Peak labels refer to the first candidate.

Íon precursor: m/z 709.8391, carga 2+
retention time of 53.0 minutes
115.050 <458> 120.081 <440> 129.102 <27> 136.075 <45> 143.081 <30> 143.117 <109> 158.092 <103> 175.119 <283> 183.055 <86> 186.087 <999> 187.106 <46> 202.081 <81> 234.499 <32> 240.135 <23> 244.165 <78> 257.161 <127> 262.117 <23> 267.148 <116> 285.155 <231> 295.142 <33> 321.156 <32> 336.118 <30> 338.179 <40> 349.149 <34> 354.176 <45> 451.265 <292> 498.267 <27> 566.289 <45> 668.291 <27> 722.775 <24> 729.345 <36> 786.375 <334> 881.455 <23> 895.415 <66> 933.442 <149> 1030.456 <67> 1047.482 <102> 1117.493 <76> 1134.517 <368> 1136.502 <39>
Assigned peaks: 186.087 [b2] | 115.050 [b1] | 120.081 [immonium F] | 1134.517 [y9] | 786.375 [y6] | 451.265 [y3] | 175.119 [y1] | 285.155 [b3] | 933.442 [y7] | 257.161 [a3] | 267.148 [b3-H2O] | 158.092 [a2] | 1047.482 [y8] | 202.081 [int. SN] | 1117.493 [y9-NH3] | 1030.456 [y8-NH3] | 187.106 [int. VS] | 136.075 [immonium Y] | 566.289 [y4] | 354.176 [b4-H2O] | 338.179 [y2] | 729.345 [y5] | 349.149 [int. SNF] | 321.156 [y2-NH3] | 336.118 [int. GYD] | 262.117 [int. NF]
Plausible peptides:
* [+43.0058]-AAVSNFGYDLYR | 0.99
PTMs: carbamylation on the N-terminus
Chemical formula: C64H91N17O20
Calculated mass: 1417.6626 Da
Precursor error: +0.7 ppm
Explained intensity: 88%
Bonds covered: 11 of 11
Protein: Pigment epithelium-derived factor (SERPINF1, P36955)
Protein positions: 56-67
Residues the ladder does not order: none

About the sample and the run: Organism(s): Homo sapiens. The sample: material: lung tissue; clinical group: lung squamous cell carcinoma tumor; method: label-free LC-MS/MS, Q Exactive, basic reversed-phase fractionation; fraction: bRPLC fraction 08. Fragment ions were generated by HCD.